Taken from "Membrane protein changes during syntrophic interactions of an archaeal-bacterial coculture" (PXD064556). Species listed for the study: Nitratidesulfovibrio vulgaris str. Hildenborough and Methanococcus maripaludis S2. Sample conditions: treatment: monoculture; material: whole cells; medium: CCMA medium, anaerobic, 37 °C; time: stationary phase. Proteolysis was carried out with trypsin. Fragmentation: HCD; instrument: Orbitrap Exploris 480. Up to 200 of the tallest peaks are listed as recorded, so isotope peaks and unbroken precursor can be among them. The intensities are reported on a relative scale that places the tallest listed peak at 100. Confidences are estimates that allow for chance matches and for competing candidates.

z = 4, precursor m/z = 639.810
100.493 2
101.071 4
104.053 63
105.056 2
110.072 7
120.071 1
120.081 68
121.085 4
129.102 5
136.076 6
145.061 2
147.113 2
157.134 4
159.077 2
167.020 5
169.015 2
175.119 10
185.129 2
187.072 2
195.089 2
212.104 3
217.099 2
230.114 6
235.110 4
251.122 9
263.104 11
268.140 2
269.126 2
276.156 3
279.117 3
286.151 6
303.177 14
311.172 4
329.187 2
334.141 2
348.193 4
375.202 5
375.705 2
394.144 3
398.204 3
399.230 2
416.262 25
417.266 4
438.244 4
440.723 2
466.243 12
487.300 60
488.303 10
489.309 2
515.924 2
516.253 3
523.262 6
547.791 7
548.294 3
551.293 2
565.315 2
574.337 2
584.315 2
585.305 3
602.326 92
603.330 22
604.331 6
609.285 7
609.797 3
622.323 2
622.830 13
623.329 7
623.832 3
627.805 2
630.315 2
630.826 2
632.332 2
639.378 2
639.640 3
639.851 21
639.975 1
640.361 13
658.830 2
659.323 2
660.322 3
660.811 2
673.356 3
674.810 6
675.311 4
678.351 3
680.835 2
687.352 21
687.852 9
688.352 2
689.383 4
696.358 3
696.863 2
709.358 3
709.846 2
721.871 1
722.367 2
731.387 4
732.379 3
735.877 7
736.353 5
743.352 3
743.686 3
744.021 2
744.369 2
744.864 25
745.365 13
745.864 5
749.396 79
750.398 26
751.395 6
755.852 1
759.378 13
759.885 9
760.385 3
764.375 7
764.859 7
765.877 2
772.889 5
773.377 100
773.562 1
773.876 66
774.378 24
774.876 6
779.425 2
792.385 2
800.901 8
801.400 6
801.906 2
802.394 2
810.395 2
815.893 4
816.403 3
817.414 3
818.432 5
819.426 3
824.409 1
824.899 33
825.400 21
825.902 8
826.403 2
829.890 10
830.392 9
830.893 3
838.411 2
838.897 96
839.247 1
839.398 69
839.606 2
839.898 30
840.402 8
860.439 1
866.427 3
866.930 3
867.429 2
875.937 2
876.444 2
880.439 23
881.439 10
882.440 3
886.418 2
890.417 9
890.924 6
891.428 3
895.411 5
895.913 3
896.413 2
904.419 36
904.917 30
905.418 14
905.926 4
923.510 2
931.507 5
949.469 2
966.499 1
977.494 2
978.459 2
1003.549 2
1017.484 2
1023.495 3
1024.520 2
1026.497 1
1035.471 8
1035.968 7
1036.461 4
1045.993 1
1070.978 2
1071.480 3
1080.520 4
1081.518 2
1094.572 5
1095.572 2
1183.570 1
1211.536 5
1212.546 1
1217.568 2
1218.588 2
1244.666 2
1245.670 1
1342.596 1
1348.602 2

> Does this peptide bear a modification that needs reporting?
Yes, it has deamidation on N14.

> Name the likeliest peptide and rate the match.
GATVHGHSLRLDEN[Deamidated]GMMFDALQR, 99%

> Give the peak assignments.
101.071 a2; 104.053 immonium M; 105.056 immonium M 13C; 110.072 immonium H; 120.081 immonium F; 121.085 immonium F 13C; 157.134 int. AL-CO; 159.077 int. DA-CO; 175.119 y1; 185.129 int. AL; 187.072 int. DA; 195.089 int. HG; 212.104 b3-H2O; 230.114 b3; 235.110 int. FD-CO; 251.122 int. MF-CO; 263.104 int. FD; 279.117 int. MF; 286.151 y2-NH3; 303.177 y2; 311.172 b4-H2O; 329.187 b4; 334.141 int. FDA; 375.202 y6^2+; 375.705 y6^2+ 13C; 394.144 int. MFD; 416.262 y3; 417.266 y3 13C; 438.244 a5; 440.723 y7^2+; 466.243 b5; 487.300 y4; 488.303 y4 13C; 489.309 y4 13C2; 515.924 b15^3+; 523.262 b6; 565.315 b11^2+; 584.315 y5-H2O; 585.305 y5-NH3; 602.326 y5; 603.330 y5 13C; 604.331 y5 13C2; 622.830 b12^2+; 623.329 b12^2+ 13C; 623.832 b12^2+ 13C2; 632.332 a7; 660.322 b7; 678.351 b13-H2O^2+; 687.352 b13^2+; 687.852 b13^2+ 13C; 688.352 b13^2+ 13C2; 731.387 y6-H2O; 736.353 b14-NH3^2+; 743.352 y19^3+; 743.686 y19^3+ 13C; 744.021 y19^3+ 13C2; 744.864 b14^2+; 745.365 b14^2+ 13C; 745.864 b14^2+ 13C2; 749.396 y6; 750.398 y6 13C; 751.395 y6 13C2; 764.375 b15-H2O^2+; 764.859 b15-NH3^2+; 773.377 b15^2+; 773.876 b15^2+ 13C; 774.378 b15^2+ 13C2; 774.876 b15^2+ 13C3; 829.890 b16-H2O^2+; 830.392 b16-H2O^2+ 13C; 830.893 b16-H2O^2+ 13C2; 838.897 b16^2+; 839.398 b16^2+ 13C; 839.898 b16^2+ 13C2; 840.402 b16^2+ 13C3; 860.439 b9; 880.439 y7; 881.439 y7 13C; 882.440 y7 13C2; 895.411 b17-H2O^2+; 895.913 b17-H2O^2+ 13C; 896.413 b17-H2O^2+ 13C2; 904.419 b17^2+; 904.917 b17^2+ 13C; 905.418 b17^2+ 13C2; 905.926 b17^2+ 13C3; 1017.484 y17^2+; 1035.471 b19^2+; 1035.968 b19^2+ 13C; 1036.461 b19^2+ 13C2; 1045.993 y18^2+; 1070.978 b20^2+; 1071.480 b20^2+ 13C

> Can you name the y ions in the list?
y1, y2, y3, y4, y5, y6, y7, y17, y18 and y19.

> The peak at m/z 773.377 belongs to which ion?
The peak at m/z 773.377 is the ion b15^2+, which here means the first 15 residues (GATVHGHSLRLDENG), charge 2+.

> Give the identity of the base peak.
The ion at m/z 773.377 is b15^2+, corresponding to the first 15 residues (GATVHGHSLRLDENG), charge 2+.

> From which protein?
Methyl-coenzyme M reductase subunit gamma (mcrG, Q6LWZ6, Methanococcus maripaludis), residues 156 to 178.